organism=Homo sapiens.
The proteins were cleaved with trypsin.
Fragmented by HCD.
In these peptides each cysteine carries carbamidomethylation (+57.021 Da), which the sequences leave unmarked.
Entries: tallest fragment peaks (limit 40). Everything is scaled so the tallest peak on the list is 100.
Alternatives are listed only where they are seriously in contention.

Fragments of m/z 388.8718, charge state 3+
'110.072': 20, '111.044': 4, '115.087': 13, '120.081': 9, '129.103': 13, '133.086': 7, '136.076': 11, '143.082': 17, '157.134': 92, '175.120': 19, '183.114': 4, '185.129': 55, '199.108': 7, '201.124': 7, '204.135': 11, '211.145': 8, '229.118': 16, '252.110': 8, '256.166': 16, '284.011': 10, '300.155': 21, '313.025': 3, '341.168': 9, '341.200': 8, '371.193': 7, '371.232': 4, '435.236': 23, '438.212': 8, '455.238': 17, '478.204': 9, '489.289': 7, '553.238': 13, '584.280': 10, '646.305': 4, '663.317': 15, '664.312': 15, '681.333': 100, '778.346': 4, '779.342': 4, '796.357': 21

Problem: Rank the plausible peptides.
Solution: IAALDPENHGK (almost certain, 99%)

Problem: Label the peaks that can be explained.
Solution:
imm(H): 110.072
int(AA-CO): 115.087
y1-H2O: 129.103
int(AA): 143.082
a2: 157.134
b2: 185.129
int(LD-CO): 201.124
y2: 204.135
int(LD): 229.118
int(NH): 252.110
b3: 256.166
int(ALD): 300.155
y6++: 341.168
int(AALD): 371.193
y4-NH3: 438.212
y4: 455.238
int(PENH): 478.204
y5: 584.280
y6-H2O: 663.317
y6-NH3: 664.312
y6: 681.333
y7-H2O: 778.346
y7-NH3: 779.342
y7: 796.357

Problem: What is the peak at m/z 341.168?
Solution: m/z 341.168 = y6++; the last 6 residues (PENHGK), charge 2+.

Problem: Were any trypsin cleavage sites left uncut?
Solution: No.

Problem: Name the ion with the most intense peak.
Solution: The peak at m/z 681.333 is the ion y6, which here means the last 6 residues (PENHGK), charge 1+.

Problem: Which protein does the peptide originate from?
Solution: Eukaryotic translation initiation factor 2-alpha kinase 3 (EIF2AK3, Q9NZJ5), residues 115 to 125.